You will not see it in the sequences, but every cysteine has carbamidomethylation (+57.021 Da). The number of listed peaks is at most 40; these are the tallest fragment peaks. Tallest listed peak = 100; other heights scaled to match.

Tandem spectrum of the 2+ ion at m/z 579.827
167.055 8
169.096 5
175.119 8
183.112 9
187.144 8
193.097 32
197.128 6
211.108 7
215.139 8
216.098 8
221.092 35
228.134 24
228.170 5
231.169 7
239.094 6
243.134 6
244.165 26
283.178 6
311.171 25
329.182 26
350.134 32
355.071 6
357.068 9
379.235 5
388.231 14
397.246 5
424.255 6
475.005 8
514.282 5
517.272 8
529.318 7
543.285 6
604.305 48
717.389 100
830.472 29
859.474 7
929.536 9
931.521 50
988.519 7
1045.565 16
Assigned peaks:
m/z 175.119: y1
m/z 187.144: int TI-CO
m/z 197.128: int TI-H2O
m/z 211.108: b2-NH3
m/z 215.139: int TI
m/z 216.098: int NT
m/z 228.134: b2
m/z 311.171: b3-H2O
m/z 329.182: b3
m/z 388.231: y4
m/z 424.255: b4-H2O
m/z 514.282: y10-H2O²⁺
m/z 517.272: y5
m/z 604.305: y6
m/z 717.389: y7
m/z 830.472: y8
m/z 931.521: y9
m/z 1045.565: y10
Call: INTILSEGGVR [99%]
Chemical formula: C49H87N15O17
Theoretical neutral mass: 1157.6404 Da
Intensity explained: 62%
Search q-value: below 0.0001
Source protein: Flagellar protein FliL (fliL, O67712)
Organism: Aquifex aeolicus
Stretches of unproven order: G8-V10

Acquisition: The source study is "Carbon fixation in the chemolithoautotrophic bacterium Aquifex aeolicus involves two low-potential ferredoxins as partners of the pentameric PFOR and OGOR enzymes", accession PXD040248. Taxonomy: Aquifex aeolicus. Conditions of this sample: strain: VF5; material: cells; medium: SME mineral medium with thiosulfate under H2/CO2; time: late exponential phase; extract: total protein extract (5% SDS), S-Trap digestion. The digest was prepared with trypsin. Fragment spectra were generated by HCD and measured on Q Exactive.